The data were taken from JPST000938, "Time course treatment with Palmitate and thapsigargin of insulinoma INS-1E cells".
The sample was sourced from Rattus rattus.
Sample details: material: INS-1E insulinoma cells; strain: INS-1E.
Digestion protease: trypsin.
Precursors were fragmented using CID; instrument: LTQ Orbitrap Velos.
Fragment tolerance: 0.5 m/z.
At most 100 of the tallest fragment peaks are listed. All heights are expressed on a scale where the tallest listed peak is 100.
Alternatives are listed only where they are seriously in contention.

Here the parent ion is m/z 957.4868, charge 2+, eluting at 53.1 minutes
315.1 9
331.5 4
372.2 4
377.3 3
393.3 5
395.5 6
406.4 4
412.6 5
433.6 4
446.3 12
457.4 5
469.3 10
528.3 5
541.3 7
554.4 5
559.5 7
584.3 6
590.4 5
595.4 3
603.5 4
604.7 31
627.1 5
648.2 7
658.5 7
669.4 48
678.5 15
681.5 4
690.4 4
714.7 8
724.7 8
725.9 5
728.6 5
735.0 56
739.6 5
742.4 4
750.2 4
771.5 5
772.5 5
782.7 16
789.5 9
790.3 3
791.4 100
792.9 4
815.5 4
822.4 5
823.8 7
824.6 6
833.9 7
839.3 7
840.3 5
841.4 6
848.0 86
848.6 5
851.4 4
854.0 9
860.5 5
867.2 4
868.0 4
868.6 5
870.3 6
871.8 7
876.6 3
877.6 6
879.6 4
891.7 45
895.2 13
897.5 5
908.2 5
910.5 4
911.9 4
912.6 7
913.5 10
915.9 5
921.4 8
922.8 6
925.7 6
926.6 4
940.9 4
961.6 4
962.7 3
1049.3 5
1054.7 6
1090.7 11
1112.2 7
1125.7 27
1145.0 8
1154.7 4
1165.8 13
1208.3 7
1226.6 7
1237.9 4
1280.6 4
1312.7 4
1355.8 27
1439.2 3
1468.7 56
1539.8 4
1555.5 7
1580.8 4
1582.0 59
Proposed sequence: [+304.2054]-SW[+31.9898]DVETATELLLSN [high, 85%]
PTMs: an iTRAQ 8-plex tag on the N-terminus and dioxidation on W2
Intensity explained: 23%
Bonds covered: 8 of 13
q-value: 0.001
Stretches of unproven order: S1-V4, L12-N14
Fragment assignments:
315.1 y3-H2O+
446.3 y4+
559.5 y5+
771.5 y7-H2O+
789.5 y7+
860.5 y8+
925.7 a5+
961.6 y9+
1054.7 b6+
1090.7 y10+
1125.7 b7+
1226.6 b8+
1355.8 b9+
1468.7 b10+
1582.0 b11+